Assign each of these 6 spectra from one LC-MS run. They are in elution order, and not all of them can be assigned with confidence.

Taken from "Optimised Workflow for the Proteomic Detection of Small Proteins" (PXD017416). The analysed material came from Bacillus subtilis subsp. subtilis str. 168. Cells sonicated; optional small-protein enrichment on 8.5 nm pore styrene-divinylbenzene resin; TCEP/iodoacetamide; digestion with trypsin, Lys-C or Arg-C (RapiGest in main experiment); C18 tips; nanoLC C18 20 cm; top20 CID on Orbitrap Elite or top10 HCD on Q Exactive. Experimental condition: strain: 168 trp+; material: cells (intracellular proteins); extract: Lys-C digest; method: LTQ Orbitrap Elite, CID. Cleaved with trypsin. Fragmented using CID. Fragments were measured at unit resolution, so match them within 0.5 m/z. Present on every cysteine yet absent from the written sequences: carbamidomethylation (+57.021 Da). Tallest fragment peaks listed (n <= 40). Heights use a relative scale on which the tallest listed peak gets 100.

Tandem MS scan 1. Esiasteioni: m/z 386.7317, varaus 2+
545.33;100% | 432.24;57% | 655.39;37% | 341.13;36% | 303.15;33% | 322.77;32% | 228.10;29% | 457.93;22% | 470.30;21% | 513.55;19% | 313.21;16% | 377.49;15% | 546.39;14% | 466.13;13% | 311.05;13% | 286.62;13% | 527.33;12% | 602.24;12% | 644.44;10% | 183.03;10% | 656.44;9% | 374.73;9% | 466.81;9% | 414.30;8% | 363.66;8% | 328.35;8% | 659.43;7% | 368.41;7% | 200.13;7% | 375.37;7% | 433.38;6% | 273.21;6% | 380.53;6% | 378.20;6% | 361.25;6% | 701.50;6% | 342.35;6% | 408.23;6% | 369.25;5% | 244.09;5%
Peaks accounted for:
y3	303.15
y4	432.24
y5	545.33
y5++	273.21
y6	644.44
y6++	322.77
y7	701.50
b3	228.10
b4	341.13
b5	470.30
b6	527.33
b7	655.39
a3	200.13
a4	313.21
y4 isotope	433.38
y5 isotope	546.39
b7 isotope	656.44
Likeliest peptide: AGVIEGKV, 0.99
Elemental formula: C34H61N9O11
Theoretical neutral mass: 771.4491 Da
Precursor error: -0.3 ppm
Bonds covered: 7 of 7
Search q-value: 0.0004
Protein: Large ribosomal subunit protein uL10 (rplJ, P42923)
Taxon: Bacillus subtilis

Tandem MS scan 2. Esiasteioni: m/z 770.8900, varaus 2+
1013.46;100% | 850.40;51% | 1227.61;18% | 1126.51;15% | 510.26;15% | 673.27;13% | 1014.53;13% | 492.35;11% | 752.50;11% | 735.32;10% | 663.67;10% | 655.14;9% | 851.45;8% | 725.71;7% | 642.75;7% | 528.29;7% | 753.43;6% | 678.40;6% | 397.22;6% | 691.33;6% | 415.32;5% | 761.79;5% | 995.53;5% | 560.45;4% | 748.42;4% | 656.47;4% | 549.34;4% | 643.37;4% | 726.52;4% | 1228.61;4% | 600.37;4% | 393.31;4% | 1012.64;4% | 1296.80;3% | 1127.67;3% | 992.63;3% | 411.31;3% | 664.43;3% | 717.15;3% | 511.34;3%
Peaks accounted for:
y5	549.34
y6	678.40
y7	735.32
y8	850.40
y9	1013.46
y10	1126.51
y11	1227.61
y12++	663.67
b4	415.32
b5	528.29
b6	691.33
b9	992.63
y9-H2O	995.53
b4-H2O	397.22
b5-H2O	510.26
b6-H2O	673.27
y8 isotope	851.45
y9 isotope	1014.53
y10 isotope	1127.67
y11 isotope	1228.61
Likeliest peptide: LTVTLYN(deam)GETETAK, 0.99
Elemental formula: C67H109N15O26
Theoretical neutral mass: 1539.7668 Da
Precursor error: -0.9 ppm
Bonds covered: 8 of 13
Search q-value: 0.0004
Protein: Serine protease Do-like HtrB (htrB, Q9R9I1)
Taxon: Bacillus subtilis

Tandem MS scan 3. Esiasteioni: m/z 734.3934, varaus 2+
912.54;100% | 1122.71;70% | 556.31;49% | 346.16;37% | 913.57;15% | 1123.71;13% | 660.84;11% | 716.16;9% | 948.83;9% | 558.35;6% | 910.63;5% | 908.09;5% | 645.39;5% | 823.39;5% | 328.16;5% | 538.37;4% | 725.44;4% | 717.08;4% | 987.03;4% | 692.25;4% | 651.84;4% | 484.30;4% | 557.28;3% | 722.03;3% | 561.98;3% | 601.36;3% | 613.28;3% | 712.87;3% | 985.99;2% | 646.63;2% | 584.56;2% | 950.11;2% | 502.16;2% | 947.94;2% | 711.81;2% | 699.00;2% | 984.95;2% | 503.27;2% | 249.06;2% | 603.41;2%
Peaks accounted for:
y2	249.06
y3	346.16
y5	556.31
y9	910.63
b6	558.35
b7	645.39
b10	912.54
b12	1122.71
b14++	660.84
y3-H2O	328.16
y5-H2O	538.37
precursor-H2O++	725.44
y5 isotope	557.28
b10 isotope	913.57
b12 isotope	1123.71
Likeliest peptide: RSGASVSGPIPLPTE, 0.90
Elemental formula: C63H106N18O22
Theoretical neutral mass: 1466.7729 Da
Precursor error: -0.4 ppm
Bonds covered: 6 of 14
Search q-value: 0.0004
Protein: Small ribosomal subunit protein uS10 (rpsJ, P21471)
Taxon: Bacillus subtilis

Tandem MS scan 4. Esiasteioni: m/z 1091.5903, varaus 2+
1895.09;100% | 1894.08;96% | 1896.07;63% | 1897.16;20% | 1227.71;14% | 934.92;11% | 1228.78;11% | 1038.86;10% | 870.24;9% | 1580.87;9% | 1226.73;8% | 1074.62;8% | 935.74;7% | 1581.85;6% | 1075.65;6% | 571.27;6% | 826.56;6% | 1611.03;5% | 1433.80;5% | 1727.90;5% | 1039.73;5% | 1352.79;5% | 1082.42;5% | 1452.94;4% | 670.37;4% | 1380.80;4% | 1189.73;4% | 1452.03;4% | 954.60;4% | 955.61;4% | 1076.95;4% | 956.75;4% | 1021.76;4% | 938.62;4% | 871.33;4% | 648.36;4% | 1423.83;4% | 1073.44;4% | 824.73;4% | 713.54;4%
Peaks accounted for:
y6	670.37
y7	826.56
y17++	870.24
y18++	934.92
b13	1226.73
b19	1894.08
y8-NH3	938.62
y12-NH3	1352.79
y13-NH3	1423.83
a8	713.54
b19 isotope	1895.09
Likeliest peptide: IAEEAGAVAVMALERVPADIR isolated at M+1, 0.90
Elemental formula: C94H161N27O30S
Theoretical neutral mass: 2180.1623 Da
Bonds covered: 6 of 20
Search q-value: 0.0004
Protein: Pyridoxal 5'-phosphate synthase subunit PdxS (pdxS, P37527)
Taxon: Bacillus subtilis

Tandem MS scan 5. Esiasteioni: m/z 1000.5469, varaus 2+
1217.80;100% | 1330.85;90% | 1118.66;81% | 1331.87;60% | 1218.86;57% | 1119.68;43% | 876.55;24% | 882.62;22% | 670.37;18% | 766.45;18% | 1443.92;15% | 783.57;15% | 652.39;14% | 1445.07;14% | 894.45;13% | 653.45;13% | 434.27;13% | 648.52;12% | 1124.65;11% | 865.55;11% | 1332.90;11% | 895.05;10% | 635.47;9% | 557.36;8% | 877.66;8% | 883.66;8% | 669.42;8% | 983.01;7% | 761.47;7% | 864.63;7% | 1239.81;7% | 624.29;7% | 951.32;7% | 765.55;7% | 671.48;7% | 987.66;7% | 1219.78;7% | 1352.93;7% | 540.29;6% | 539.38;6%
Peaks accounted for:
y4	434.27
y6	648.52
y7	761.47
y8	876.55
y10	1118.66
y11	1217.80
y12	1330.85
y13	1443.92
y16++	894.45
y17++	951.32
b5	557.36
b6	670.37
b7	783.57
b8	882.62
b10	1124.65
b11	1239.81
b12	1352.93
y9-H2O	987.66
b5-H2O	539.38
b5-NH3	540.29
b6-H2O	652.39
b7-H2O	765.55
b7-NH3	766.45
b8-H2O	864.63
b8-NH3	865.55
b6 isotope	671.48
y8 isotope	877.66
b8 isotope	883.66
y10 isotope	1119.68
y11 isotope	1218.86
y12 isotope	1331.87
y13 isotope	1445.07
Likeliest peptide: VIDN(deam)NIIVLEDLTLDTAK, 0.55 / VIDNN(deam)IIVLEDLTLDTAK, 0.40
These differ only in where the modification sits.
Protein: Large ribosomal subunit protein uL4 (rplD, P42921)
Taxon: Bacillus subtilis

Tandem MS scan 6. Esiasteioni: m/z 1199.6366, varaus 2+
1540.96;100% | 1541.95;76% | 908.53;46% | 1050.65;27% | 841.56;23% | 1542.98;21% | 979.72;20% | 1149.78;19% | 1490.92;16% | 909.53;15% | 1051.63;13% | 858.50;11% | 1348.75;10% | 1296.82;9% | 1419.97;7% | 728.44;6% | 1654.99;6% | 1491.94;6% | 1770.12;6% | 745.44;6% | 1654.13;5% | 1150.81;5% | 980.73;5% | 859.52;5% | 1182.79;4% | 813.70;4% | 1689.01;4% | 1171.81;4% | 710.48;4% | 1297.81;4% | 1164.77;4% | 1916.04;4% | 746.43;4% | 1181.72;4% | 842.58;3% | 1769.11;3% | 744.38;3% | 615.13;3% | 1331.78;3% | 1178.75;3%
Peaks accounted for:
y8	908.53
y9	979.72
y10	1050.65
y11	1149.78
y12	1296.82
y14	1540.96
y15	1654.13
y16	1769.11
y17	1916.04
b7	745.44
b8	858.50
b12	1348.75
b13	1419.97
b14	1490.92
b7-NH3	728.44
b8-NH3	841.56
b12-NH3	1331.78
b17-H2O	1770.12
b7 isotope	746.43
b8-NH3 isotope	842.58
b8 isotope	859.52
y8 isotope	909.53
y9 isotope	980.73
y10 isotope	1051.63
y11 isotope	1150.81
y12 isotope	1297.81
b14 isotope	1491.94
y14 isotope	1541.95
y15 isotope	1654.99
Likeliest peptide: ILANAFDIPFFVAAPLSTFDTK, 0.90
Elemental formula: C116H172N24O31
Theoretical neutral mass: 2397.2620 Da
Precursor error: -1.4 ppm
Bonds covered: 9 of 21
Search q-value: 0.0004
Protein: Methylthioribose-1-phosphate isomerase (mtnA, O31662)
Taxon: Bacillus subtilis